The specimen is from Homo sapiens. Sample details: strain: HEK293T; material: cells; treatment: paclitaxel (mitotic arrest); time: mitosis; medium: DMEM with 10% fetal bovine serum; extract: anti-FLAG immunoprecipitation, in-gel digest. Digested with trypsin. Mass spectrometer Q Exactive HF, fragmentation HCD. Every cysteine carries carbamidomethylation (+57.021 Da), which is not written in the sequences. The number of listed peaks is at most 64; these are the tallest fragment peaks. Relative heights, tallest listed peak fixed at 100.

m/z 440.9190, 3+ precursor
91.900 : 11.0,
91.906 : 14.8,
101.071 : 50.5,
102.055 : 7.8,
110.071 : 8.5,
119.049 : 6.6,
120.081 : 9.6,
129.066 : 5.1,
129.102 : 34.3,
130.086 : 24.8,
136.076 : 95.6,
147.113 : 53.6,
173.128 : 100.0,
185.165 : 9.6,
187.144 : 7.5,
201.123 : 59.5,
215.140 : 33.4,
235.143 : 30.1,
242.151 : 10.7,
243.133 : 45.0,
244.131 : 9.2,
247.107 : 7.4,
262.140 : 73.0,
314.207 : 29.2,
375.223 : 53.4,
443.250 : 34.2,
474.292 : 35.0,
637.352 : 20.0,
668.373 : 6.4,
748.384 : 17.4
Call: TVLELQYVLDK
Posterior probability: 0.99
Modifications: none
Theoretical neutral mass: 1319.7337 Da
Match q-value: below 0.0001
From protein: Caprin-1 (CAPRIN1, Q14444)
Protein positions: 148-158
Taxon: Homo sapiens
Measured neutral mass: 1319.735 Da
Order taken from the database: T1-V2, L5-Q6
Fragment matches: [(147.113, "y1"), (262.140, "y2"), (375.223, "y3"), (474.292, "y4"), (637.352, "y5"), (201.123, "b2"), (314.207, "b3"), (443.250, "b4"), (129.102, "y1-H2O"), (130.086, "y1-NH3"), (244.131, "y2-H2O"), (748.384, "y6-NH3"), (173.128, "a2"), (215.140, "internal-LE-CO"), (242.151, "internal-LQ"), (243.133, "internal-LE"), (101.071, "Q immonium"), (102.055, "E immonium"), (136.076, "Y immonium")]